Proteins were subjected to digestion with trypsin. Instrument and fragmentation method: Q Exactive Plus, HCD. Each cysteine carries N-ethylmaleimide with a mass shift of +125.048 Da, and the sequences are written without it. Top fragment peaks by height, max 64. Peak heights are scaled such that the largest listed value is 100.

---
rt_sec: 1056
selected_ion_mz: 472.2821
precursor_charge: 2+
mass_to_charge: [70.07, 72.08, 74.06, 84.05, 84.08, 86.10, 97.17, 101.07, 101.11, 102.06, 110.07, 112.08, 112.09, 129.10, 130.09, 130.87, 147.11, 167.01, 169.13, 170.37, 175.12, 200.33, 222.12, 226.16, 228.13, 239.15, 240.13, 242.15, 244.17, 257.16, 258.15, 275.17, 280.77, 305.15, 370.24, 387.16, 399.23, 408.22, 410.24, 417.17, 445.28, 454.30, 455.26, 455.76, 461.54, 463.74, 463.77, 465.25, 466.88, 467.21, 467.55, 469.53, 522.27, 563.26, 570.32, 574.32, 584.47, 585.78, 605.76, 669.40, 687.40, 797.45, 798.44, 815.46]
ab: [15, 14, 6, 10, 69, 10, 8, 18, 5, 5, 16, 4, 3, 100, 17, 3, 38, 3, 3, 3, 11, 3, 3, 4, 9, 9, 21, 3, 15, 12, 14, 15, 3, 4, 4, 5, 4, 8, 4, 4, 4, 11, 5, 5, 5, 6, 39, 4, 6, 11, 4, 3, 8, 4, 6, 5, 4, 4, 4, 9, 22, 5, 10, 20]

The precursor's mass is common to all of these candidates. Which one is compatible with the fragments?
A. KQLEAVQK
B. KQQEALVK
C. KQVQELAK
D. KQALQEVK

Final answer: A, KQLEAVQK.

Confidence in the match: near certain
Peak annotations:
mz,ion
72.08,immonium V
84.05,immonium E-18
84.08,immonium K-17
86.10,immonium L/I
101.07,immonium Q
101.11,a1
102.06,immonium E
129.10,y1-18
130.09,y1-17
147.11,y1
239.15,b2-18
240.13,b2-17
257.16,b2
258.15,y2-17
275.17,y2
370.24,b3
399.23,b7^2
445.28,y4
463.77,prec-17^2
570.32,b5
574.32,y5
669.40,b6
687.40,y6
797.45,b7
798.44,y7-17
815.46,y7